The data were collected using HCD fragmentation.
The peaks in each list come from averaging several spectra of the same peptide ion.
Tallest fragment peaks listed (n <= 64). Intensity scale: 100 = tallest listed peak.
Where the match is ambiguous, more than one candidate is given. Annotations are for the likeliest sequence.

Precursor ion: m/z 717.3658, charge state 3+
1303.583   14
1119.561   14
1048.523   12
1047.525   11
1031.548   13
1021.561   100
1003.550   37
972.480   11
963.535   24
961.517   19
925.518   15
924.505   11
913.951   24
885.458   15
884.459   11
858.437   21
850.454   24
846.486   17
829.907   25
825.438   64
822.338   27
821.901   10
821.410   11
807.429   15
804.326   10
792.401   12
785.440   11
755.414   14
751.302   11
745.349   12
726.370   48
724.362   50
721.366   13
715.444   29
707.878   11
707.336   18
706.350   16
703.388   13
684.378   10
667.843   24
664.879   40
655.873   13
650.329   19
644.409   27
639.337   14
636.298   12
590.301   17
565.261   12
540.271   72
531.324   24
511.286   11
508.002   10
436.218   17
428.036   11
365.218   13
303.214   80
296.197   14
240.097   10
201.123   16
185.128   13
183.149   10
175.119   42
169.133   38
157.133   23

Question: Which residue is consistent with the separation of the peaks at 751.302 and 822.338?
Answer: The gap comes to 71.036. The residue that fits is alanine (A), residue mass 71.037.

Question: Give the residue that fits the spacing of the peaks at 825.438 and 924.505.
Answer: A gap of 99.067 fits valine (V), residue mass 99.068.

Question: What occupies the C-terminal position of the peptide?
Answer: Arginine (R)

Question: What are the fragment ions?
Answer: 175.119 y1 | 540.271 y4 | 639.337 y5 | 726.370 y6 | 825.438 y7 | 924.505 y8 | 1021.561 y9 | 511.286 y9++ | 664.879 y12++ | 751.302 b6 | 822.338 b7 | 807.429 y7-H2O | 1003.550 y9-H2O | 655.873 y12-H2O++ | 240.097 b2-NH3 | 724.362 b7-H3PO4 | 804.326 b7-H2O | 821.410 b8-H3PO4 | 1031.548 b10-H3PO4 | 296.197 int(PVV)

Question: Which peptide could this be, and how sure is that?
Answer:
  QQLT[Phospho]EAAPPLPVVSVPHMR	99%

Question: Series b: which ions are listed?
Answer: b6 and b7.

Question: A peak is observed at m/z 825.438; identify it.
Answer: The ion observed at m/z 825.438 is y7. It represents the last 7 residues (VSVPHMR), charge 1+.

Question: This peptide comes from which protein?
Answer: Anthranilate synthase component 1 (trpE, P00895), residues 217 to 235.